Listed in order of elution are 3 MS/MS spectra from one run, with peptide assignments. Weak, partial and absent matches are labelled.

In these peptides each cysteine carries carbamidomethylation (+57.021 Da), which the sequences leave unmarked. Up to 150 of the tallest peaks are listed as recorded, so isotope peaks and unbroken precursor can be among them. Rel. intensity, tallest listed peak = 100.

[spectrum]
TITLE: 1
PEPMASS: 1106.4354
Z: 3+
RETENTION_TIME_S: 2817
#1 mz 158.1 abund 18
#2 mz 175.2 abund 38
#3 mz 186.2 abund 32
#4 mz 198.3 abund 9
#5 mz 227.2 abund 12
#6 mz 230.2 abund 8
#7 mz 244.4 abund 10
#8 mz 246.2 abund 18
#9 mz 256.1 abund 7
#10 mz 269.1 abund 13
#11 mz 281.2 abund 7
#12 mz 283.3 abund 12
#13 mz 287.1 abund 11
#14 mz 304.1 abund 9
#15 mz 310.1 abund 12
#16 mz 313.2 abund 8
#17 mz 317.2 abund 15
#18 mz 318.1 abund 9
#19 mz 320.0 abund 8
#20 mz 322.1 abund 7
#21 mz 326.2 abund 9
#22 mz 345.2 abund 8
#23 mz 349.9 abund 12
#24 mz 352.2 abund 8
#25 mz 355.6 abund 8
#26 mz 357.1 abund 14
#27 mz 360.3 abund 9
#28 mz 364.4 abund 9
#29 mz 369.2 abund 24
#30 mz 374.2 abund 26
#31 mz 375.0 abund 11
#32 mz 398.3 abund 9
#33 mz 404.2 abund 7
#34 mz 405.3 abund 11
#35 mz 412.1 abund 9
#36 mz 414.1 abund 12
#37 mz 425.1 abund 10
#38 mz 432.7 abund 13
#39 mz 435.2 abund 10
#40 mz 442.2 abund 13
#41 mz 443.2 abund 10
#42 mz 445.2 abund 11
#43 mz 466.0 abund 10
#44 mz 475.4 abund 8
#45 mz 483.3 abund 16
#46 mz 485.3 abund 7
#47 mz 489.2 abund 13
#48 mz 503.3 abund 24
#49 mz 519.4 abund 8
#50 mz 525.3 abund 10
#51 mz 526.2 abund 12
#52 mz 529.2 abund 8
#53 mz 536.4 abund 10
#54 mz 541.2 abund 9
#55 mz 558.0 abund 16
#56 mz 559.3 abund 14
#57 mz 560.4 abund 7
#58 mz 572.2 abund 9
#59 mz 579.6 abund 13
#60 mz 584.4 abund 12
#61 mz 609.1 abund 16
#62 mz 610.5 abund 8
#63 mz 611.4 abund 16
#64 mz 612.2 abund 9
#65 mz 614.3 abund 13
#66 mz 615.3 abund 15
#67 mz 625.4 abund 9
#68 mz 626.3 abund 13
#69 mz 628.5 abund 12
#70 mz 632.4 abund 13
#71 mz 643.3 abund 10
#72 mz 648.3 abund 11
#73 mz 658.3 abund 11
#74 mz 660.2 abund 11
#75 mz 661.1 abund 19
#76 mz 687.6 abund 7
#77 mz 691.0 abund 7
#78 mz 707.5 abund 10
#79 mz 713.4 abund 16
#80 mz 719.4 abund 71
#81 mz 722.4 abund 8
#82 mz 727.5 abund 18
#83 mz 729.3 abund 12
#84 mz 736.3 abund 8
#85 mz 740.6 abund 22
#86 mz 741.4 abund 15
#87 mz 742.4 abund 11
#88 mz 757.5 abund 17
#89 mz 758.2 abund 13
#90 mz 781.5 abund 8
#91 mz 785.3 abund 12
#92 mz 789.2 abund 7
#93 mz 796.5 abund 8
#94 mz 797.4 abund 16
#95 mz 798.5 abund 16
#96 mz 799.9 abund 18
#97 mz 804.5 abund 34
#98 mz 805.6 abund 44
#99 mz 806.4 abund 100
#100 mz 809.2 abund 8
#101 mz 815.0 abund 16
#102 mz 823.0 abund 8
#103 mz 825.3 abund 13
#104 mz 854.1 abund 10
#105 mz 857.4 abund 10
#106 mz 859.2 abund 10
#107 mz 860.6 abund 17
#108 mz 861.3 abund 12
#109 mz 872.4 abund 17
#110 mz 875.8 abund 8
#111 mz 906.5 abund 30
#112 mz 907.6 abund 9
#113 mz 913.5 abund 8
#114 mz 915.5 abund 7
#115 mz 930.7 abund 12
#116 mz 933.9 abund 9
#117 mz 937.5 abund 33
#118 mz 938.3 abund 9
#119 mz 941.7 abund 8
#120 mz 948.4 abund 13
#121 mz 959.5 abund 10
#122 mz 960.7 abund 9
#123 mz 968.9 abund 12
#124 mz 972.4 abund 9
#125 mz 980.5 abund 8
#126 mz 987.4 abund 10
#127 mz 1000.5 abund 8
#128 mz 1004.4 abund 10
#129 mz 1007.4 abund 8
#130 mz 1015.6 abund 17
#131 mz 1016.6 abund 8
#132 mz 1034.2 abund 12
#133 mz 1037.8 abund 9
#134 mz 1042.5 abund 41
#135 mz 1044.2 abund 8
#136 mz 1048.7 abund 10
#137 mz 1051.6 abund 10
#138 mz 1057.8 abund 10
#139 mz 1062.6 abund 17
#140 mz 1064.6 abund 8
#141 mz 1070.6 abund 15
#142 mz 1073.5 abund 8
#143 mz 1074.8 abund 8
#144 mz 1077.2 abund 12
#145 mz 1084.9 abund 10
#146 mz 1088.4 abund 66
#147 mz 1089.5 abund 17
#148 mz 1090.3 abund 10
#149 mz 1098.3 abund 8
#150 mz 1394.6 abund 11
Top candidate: NASNDGSEGGM[+15.9949]LNGAGTGMDAN[+0.9840]GNGNMSSEEQAR - weak, 40%; alternatively NASNDGSEGGM[+15.9949]LNGAGTGMDANGN[+0.9840]GNMSSEEQAR - weak, 40%; alternatively NASNDGSEGGM[+15.9949]LN[+0.9840]GAGTGMDANGNGNMSSEEQAR - very weak, 10%
Fragment annotation (top candidate): {"175.2": "y1", "246.2": "y2", "374.2": "y3", "503.3": "y4", "632.4": "y5", "719.4": "y6", "806.4": "y7", "937.5": "y8", "1051.6": "y9", "1394.6": "y13", "1084.9": "y22 2+", "186.2": "b2", "559.3": "b6", "485.3": "y4-H2O", "614.3": "y5-H2O", "615.3": "y5-NH3", "875.8": "y17-H2O 2+", "256.1": "b3-NH3", "369.2": "b4-H2O", "541.2": "b6-H2O", "872.4": "b10-NH3", "158.1": "a2 or y1-NH3"}

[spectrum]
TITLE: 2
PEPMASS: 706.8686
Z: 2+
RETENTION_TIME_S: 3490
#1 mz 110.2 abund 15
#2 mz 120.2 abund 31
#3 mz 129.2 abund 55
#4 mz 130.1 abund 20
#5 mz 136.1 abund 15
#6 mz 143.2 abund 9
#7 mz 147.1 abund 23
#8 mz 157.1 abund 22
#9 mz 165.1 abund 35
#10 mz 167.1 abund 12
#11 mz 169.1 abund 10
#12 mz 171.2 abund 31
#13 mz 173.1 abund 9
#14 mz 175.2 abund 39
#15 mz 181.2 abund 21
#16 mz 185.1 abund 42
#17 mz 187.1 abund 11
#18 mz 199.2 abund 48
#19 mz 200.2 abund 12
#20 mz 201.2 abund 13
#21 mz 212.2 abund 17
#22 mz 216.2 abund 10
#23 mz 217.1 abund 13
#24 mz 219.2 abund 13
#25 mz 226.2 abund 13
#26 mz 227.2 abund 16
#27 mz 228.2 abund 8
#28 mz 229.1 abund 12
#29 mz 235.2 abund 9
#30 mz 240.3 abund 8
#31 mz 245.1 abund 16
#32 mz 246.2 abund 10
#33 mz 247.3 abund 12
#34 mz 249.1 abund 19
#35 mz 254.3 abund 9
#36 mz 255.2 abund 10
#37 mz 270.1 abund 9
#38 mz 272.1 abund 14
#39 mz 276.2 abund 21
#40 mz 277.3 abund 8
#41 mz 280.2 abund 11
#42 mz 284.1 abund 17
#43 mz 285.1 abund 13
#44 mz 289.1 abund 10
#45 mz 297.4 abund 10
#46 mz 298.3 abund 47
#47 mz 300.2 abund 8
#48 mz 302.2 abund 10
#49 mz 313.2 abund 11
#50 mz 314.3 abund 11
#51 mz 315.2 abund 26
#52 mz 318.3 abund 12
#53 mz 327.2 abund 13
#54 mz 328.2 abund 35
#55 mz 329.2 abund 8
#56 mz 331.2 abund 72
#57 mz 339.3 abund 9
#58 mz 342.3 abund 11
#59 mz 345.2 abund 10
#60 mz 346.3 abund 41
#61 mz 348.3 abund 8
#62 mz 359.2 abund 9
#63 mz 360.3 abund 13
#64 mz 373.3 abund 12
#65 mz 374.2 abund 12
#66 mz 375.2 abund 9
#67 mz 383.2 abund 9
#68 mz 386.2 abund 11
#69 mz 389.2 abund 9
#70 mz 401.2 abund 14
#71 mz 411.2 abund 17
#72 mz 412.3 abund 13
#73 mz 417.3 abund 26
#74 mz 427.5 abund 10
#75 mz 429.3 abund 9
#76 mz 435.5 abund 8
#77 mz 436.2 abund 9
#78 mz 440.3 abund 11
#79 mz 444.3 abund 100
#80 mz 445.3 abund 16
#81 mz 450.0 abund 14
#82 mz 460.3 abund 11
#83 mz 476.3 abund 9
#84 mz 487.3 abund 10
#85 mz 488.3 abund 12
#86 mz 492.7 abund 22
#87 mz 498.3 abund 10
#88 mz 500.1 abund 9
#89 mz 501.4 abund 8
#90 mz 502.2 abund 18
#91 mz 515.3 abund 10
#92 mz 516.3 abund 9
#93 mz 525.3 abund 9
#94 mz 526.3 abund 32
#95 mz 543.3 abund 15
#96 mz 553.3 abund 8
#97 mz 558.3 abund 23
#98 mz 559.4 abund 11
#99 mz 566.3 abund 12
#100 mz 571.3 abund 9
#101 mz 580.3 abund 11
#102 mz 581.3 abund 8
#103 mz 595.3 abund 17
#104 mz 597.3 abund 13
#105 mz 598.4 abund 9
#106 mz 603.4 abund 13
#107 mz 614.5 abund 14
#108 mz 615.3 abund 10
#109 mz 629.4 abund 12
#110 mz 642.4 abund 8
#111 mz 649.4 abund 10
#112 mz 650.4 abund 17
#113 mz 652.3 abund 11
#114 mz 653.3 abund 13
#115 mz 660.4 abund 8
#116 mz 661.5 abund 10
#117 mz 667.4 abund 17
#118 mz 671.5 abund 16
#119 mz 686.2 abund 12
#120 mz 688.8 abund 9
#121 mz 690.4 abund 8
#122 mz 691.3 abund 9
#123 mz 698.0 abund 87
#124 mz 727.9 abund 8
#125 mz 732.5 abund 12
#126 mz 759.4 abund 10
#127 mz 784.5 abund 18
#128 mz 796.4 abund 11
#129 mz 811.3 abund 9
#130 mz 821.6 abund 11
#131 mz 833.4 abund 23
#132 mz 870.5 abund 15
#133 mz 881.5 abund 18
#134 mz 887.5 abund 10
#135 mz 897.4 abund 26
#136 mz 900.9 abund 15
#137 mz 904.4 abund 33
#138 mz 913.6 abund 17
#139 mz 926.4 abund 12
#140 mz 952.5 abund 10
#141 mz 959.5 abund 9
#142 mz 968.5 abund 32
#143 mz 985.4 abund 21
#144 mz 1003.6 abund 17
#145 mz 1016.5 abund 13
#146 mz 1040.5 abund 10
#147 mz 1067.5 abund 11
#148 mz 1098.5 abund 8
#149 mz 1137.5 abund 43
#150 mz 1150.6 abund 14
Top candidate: [+42.0106]-AALIDCLAPDRR - strong, 85%
Fragment annotation: {"175.2": "y1", "331.2": "y2", "543.3": "y4", "887.5": "y7", "444.3": "y7 2+", "185.1": "b2", "298.3": "b3", "411.2": "b4", "526.3": "b5", "686.2": "b6", "870.5": "b8", "313.2": "y2-H2O", "525.3": "y4-H2O", "597.3": "y5-NH3", "435.5": "y7-H2O 2+", "167.1": "b2-H2O", "280.2": "b3-H2O", "270.1": "a3", "498.3": "a5", "157.1": "a2 or y1-H2O", "698.0": "parent-H2O 2+"}

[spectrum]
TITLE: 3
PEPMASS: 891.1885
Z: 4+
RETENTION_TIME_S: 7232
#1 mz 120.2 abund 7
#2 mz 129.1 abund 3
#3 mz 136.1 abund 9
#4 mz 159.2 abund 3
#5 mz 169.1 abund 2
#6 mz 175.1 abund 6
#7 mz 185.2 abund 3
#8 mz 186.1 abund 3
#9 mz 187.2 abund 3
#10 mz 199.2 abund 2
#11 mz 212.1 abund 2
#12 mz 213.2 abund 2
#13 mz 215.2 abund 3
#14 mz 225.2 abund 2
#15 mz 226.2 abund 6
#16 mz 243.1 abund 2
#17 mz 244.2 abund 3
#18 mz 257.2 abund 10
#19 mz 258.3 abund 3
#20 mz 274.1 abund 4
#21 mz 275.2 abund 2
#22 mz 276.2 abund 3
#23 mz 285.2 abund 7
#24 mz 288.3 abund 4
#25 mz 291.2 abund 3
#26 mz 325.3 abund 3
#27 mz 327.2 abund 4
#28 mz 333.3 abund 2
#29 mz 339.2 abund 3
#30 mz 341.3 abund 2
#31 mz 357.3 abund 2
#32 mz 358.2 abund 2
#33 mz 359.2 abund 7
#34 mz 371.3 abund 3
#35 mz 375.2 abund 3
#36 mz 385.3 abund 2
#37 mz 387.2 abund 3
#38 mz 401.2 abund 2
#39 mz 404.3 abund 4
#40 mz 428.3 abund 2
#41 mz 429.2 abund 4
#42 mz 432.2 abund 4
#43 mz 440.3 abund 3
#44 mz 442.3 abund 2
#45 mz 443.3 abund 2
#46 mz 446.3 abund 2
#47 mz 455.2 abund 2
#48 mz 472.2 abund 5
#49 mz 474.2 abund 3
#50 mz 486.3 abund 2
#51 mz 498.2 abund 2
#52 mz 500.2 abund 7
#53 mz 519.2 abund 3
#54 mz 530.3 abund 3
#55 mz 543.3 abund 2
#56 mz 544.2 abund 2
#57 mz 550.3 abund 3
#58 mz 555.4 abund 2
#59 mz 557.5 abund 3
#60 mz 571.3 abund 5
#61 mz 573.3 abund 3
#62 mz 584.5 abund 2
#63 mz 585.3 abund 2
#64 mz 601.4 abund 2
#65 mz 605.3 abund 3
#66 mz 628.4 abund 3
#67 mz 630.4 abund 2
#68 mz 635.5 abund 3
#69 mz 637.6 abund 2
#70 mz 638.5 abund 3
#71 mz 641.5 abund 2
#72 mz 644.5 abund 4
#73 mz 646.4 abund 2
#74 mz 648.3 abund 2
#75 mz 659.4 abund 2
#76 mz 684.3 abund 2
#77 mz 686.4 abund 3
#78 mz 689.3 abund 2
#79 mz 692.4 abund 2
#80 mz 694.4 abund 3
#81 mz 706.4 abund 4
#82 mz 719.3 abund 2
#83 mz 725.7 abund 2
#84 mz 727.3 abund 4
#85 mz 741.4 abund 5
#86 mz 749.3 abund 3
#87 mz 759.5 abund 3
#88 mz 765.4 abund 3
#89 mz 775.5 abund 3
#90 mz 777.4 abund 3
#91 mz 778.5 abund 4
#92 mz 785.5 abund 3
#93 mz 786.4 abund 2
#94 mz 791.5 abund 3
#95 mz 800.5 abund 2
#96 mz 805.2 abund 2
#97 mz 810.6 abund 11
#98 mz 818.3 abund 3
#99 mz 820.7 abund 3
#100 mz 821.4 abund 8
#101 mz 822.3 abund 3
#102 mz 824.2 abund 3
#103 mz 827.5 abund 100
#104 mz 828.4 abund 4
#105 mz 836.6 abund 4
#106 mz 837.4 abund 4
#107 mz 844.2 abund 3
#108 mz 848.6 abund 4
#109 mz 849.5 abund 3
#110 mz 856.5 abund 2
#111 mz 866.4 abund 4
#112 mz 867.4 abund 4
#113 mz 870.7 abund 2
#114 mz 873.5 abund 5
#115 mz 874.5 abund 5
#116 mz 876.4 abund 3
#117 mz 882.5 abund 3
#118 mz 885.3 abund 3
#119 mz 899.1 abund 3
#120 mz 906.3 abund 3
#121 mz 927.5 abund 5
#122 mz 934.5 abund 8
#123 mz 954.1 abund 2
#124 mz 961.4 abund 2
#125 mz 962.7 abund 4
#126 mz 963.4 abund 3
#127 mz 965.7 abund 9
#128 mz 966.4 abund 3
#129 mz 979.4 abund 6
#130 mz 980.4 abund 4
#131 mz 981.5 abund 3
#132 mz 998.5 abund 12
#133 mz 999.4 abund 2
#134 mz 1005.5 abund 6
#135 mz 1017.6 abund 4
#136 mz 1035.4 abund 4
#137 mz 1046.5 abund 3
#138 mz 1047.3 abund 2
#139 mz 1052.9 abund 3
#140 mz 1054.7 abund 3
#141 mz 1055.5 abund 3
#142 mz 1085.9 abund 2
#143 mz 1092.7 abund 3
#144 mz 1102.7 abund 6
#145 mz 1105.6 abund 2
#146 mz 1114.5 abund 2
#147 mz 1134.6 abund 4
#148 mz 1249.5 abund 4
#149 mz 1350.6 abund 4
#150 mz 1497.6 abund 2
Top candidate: TPGAIMLGGGNPAHIPAMQDYFQTLLTDMVESGK at M+1 - very strong, 98%
Fragment annotation: {"291.2": "y3", "519.2": "y5", "765.4": "y7", "866.4": "y8", "979.4": "y9", "1092.7": "y10", "199.2": "b2", "327.2": "b4", "440.3": "b5", "571.3": "b6", "684.3": "b7", "741.4": "b8", "965.7": "b20 2+", "827.5": "a10", "120.2": "imm. F", "136.1": "imm. Y", "980.4": "y9 iso1"}

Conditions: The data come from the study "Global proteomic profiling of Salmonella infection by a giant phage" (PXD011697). Species of origin: Salmonella phage SPN3US. The study asks whether mass spectrometry can characterise the proteome of the giant Salmonella phage SPN3US during liquid infection of Salmonella Typhimurium. Cultures were infected with phage or mock-infected with buffer and sampled at several time points after infection. Whole-cell proteins were separated by SDS-PAGE and each lane was cut into slices for LC-MS/MS. Sample conditions: material: cells; medium: M9CA medium with glucose. enzyme=trypsin. For these measurements the instrument was Orbitrap Fusion Lumos. MS2 resolution: low (0.5 m/z tolerance).